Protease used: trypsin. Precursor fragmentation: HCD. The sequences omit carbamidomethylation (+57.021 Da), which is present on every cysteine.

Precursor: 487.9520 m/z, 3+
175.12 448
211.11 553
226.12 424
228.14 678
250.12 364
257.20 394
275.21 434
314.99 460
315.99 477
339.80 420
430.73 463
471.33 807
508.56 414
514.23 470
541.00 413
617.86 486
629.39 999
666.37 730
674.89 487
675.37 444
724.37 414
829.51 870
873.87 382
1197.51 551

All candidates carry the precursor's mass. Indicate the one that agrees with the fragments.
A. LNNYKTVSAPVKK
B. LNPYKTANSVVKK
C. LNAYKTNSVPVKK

Answer: A, LNNYKTVSAPVKK. Tally of matched b and y ions: 7 for A, 4 for B and 5 for C.

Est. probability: 99%
Peak annotations:
- 211.11: b2-NH3
- 228.14: b2
- 257.20: y2-H2O
- 275.21: y2
- 471.33: y4
- 617.86: y11++
- 629.39: y6
- 666.37: y12-NH3++
- 674.89: y12++
- 829.51: y8